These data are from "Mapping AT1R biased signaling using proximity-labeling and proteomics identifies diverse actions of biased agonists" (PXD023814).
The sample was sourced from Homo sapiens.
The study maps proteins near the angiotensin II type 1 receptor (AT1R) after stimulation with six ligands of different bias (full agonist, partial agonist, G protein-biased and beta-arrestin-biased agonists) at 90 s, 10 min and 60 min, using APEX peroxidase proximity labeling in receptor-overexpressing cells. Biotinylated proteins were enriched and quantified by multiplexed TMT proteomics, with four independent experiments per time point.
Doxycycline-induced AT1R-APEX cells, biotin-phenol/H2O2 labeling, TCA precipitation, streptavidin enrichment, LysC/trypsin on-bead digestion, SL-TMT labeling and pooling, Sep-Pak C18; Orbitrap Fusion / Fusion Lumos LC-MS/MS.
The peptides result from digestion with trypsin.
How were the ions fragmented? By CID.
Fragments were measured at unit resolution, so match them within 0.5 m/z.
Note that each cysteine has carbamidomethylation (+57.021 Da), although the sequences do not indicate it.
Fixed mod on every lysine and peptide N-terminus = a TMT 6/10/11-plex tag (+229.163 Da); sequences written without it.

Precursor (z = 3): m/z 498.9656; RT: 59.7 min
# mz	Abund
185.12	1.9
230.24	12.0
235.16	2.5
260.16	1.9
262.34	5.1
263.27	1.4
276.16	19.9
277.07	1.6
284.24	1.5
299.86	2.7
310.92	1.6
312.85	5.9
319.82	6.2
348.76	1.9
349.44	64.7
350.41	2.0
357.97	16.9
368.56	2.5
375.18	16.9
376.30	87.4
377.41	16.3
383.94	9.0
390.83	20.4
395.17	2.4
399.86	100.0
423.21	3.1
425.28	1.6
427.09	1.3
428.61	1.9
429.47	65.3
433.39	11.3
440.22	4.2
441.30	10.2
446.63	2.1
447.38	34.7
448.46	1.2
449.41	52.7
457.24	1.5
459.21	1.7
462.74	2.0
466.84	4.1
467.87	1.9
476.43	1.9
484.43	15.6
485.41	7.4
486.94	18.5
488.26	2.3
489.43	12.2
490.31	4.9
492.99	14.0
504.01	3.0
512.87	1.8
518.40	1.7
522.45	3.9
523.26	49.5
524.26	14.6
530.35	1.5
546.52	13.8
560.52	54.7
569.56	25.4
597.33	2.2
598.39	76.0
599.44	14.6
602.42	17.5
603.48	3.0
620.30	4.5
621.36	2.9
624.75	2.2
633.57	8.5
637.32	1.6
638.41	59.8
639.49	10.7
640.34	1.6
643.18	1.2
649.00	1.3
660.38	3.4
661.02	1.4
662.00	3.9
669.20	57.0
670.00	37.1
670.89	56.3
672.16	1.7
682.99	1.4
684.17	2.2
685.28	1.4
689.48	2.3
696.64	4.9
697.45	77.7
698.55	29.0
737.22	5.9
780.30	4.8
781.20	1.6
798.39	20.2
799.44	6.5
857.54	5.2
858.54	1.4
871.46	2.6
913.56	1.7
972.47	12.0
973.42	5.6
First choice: ALAIVCDFK, very strong, 98%
Monoisotopic mass: 1493.8682 Da
Precursor error: +4.5 ppm
Explained intensity: 64%
Protein's organism: Homo sapiens
What each peak is:
262.34	y_2^2
299.86	b_4^2
319.82	y_3^2
349.44	b_5^2
376.30	y_1
377.41	y_1 13C
390.83	y_4-H2O^2
399.86	y_4^2
429.47	b_6^2
440.22	y_5-H2O^2
449.41	y_5^2
486.94	b_7^2
492.99	p-H2O^3
523.26	y_2
524.26	y_2 13C
560.52	b_8^2
598.39	b_4
599.44	b_4 13C
620.30	y_3-H2O
638.41	y_3
639.49	y_3 13C
697.45	b_5
698.55	b_5 13C
798.39	y_4
799.44	y_4 13C
857.54	b_6
858.54	b_6 13C
972.47	b_7
973.42	b_7 13C